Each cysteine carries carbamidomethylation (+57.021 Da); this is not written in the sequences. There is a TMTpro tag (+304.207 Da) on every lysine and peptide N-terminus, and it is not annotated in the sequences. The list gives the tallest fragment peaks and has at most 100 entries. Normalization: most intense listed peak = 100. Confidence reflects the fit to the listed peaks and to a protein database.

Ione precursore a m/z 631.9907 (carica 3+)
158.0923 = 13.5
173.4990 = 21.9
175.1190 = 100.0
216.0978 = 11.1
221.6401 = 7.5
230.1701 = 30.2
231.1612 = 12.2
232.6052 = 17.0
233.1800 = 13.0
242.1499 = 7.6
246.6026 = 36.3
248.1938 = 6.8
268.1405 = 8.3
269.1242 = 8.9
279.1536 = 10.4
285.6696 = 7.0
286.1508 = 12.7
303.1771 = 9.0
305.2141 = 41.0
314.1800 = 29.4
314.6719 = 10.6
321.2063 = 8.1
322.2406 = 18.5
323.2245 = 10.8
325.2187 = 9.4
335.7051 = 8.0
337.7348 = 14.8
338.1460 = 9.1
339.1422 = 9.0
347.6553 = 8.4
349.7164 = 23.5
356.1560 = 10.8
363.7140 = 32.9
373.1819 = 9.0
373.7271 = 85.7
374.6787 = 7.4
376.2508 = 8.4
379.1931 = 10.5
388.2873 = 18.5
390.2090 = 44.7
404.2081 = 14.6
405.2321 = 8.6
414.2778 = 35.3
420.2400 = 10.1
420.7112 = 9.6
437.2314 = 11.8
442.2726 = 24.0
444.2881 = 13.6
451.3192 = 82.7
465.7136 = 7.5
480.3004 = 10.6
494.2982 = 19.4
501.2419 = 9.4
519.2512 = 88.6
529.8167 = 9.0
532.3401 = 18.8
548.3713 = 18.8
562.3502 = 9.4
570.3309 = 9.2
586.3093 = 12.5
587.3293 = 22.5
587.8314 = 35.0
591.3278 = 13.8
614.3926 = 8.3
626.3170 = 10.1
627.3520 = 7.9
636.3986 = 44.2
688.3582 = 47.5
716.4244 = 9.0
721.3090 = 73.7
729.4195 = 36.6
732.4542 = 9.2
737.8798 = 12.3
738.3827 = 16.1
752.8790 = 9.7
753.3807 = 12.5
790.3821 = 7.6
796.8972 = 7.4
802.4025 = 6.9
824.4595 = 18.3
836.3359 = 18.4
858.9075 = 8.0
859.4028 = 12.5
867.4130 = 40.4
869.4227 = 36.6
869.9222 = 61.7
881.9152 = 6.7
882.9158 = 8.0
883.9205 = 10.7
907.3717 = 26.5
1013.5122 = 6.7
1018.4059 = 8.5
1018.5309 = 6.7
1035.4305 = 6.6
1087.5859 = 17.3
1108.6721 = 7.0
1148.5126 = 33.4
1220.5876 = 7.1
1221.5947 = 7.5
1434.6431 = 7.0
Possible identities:
- RLGDLQADSDESQR | 99%
Elemental formula: C70[13C]7H129N23[15N]2O30
Calculated monoisotopic mass: 1892.9513 Da
Mass error: -0.5 ppm
Explained intensity: 40%
Cleavages seen: 10 of 13
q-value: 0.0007
From protein: Unconventional myosin-XVIIIa (Myo18a, D3ZFD0)
Order not fixed by the main ion series: L2-D4, S9-D10
Marked peaks: 158.0923 [y1-NH3]; 175.1190 [y1]; 231.1612 [b1²⁺]; 286.1508 [y2-NH3]; 303.1771 [y2]; 305.2141 [intact tag]; 373.1819 [y3-NH3]; 373.7271 [b4²⁺]; 390.2090 [y3]; 494.2982 [b6²⁺]; 501.2419 [y4-H2O]; 519.2512 [y4]; 529.8167 [b7²⁺]; 587.3293 [b8²⁺]; 614.3926 [b3-NH3]; 626.3170 [parent-NH3³⁺]; 688.3582 [b10²⁺]; 721.3090 [y6]; 729.4195 [b4-NH3]; 752.8790 [b11²⁺]; 753.3807 [b11²⁺ iso1]; 836.3359 [y7]; 907.3717 [y8]; 1018.4059 [y9-NH3]; 1035.4305 [y9]; 1148.5126 [y10]

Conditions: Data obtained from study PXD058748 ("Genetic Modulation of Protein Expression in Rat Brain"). Organism(s): Rattus norvegicus. Recorded for this sample: material: whole brain. The sample was digested using trypsin. Setup: Orbitrap Fusion, HCD.